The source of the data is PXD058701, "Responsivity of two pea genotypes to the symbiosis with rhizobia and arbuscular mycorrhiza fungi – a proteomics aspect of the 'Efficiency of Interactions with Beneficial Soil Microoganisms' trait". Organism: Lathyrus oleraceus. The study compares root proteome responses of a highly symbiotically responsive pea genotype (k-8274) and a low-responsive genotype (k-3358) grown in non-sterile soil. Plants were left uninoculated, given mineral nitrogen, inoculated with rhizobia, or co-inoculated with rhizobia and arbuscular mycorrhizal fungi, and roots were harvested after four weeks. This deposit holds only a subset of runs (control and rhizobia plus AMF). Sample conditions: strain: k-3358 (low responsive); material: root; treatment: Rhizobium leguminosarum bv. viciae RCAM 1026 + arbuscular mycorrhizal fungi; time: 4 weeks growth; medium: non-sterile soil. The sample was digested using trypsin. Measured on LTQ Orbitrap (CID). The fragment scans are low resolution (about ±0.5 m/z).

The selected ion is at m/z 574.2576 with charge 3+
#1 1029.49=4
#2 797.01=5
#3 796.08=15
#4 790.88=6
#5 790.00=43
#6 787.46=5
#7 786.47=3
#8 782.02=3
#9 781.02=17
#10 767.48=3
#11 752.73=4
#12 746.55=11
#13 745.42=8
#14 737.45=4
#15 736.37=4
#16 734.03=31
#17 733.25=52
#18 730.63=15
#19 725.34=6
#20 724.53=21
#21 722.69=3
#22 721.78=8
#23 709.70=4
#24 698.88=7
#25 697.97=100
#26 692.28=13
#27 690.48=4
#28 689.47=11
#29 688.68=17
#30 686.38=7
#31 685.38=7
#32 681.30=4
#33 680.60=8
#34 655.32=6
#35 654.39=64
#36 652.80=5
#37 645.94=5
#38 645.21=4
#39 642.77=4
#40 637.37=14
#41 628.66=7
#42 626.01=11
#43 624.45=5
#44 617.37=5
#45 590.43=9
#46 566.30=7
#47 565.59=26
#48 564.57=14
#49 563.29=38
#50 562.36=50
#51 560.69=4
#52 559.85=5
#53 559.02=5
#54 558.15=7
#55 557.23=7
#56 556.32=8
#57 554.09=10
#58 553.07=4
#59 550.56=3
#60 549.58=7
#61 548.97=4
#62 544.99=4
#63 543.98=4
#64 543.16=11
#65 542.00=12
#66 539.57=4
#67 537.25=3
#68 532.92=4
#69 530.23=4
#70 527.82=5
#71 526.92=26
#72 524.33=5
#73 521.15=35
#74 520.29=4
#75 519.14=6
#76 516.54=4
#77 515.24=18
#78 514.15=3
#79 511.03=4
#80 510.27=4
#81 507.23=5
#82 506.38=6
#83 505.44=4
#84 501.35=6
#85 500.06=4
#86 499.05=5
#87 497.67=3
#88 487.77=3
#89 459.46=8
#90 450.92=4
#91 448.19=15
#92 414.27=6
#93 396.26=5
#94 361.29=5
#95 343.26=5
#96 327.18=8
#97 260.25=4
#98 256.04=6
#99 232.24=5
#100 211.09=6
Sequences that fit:
1. AALASGADKDEEDSEGR (prob. 99%)
Modifications: none
Elemental formula: C67H109N21O32
Monoisotopic mass: 1719.7548 Da
Intensity explained: 41%
Cleavages seen: 10 of 16
Protein's organism: Pisum sativum
Observed mass: 1719.751 Da
Order not shown by the fragments: D8-E11, E12-D13, G16-R17
Labelled peaks: y2 = 232.24, b4 = 327.18, y3 = 361.29, b5 = 414.27, y4 = 448.19, b11^2 = 515.24, y15^3 = 526.92, y10^2 = 590.43, y11^2 = 626.01, b13^2 = 637.37, y12^2 = 654.39, y6 = 692.28, y13^2 = 697.97, y14-18^2 = 724.53, y14^2 = 733.25, b15^2 = 745.42, y15-18^2 = 781.02, y15^2 = 790.00, b11 = 1029.49